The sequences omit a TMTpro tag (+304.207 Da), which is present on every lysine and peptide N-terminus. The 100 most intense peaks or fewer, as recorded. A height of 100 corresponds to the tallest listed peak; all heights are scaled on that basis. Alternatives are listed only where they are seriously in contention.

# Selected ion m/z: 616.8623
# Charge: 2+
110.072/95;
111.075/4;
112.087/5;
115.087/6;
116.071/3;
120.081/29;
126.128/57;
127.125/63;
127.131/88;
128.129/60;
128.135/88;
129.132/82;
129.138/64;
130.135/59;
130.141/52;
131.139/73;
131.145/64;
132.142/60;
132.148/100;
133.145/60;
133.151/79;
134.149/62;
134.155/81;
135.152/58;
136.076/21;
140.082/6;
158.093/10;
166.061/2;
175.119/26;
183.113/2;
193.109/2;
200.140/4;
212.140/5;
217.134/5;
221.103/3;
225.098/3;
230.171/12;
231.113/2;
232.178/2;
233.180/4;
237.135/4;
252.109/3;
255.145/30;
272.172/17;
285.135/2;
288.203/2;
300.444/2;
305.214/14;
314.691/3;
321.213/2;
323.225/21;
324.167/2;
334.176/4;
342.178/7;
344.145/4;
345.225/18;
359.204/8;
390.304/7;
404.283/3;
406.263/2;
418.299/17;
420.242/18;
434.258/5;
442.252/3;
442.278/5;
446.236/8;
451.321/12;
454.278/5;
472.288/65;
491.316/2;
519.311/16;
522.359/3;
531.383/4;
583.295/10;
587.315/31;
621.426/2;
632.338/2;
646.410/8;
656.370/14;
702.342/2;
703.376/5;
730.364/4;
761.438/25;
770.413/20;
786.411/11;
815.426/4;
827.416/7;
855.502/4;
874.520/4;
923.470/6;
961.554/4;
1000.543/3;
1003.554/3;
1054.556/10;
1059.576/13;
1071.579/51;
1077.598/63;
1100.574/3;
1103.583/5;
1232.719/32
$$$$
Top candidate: ILDDLSPR
ID confidence: very strong, 99%
Precursor error: +0.3 ppm; Explained intensity: 73%; Backbone bonds with an ion: 7 of 7; From protein: Inter-alpha-trypsin inhibitor heavy chain H4 (ITIH4, Q14624); Species: Homo sapiens; Observed mass: 1231.710 Da; Residues whose order the peaks leave open: none
Fragment matches:
- 112.087: immonium R-NH3
- 126.128: reporter ion
- 127.125: reporter ion
- 127.131: reporter ion
- 128.129: reporter ion
- 128.135: reporter ion
- 129.132: reporter ion
- 129.138: reporter ion
- 130.135: reporter ion
- 130.141: reporter ion
- 131.139: reporter ion
- 131.145: reporter ion
- 132.142: reporter ion
- 132.148: reporter ion
- 133.145: reporter ion
- 133.151: reporter ion
- 134.149: reporter ion
- 134.155: reporter ion
- 135.152: reporter ion
- 158.093: y1-NH3
- 175.119: y1
- 255.145: y2-NH3
- 272.172: y2
- 305.214: tag ion
- 342.178: y3-NH3
- 344.145: int. LDD
- 359.204: y3
- 390.304: a1
- 418.299: b1
- 454.278: y4-H2O
- 472.288: y4
- 531.383: b2
- 587.315: y5
- 646.410: b3
- 702.342: y6
- 761.438: b4
- 815.426: y7
- 874.520: b5
- 961.554: b6
- 1232.719: precursor

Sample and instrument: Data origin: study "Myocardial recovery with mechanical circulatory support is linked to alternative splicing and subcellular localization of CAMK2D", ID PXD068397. Derived from Homo sapiens. Heart tissue reduced/alkylated (TCEP, chloroacetamide), SP3 Lys-C/trypsin digestion, TiO2 then Fe-NTA phosphopeptide enrichment, TMTpro labelling, high-pH reversed-phase fractionation into 12 fractions, nanoLC C18 on Q Exactive HF-X, DDA top15 HCD. Digestion was done with trypsin. The instrument in this experiment was Q Exactive HF-X. These are deconvoluted peaks, so an ion of higher charge, the precursor included, can appear at its 1+ m/z.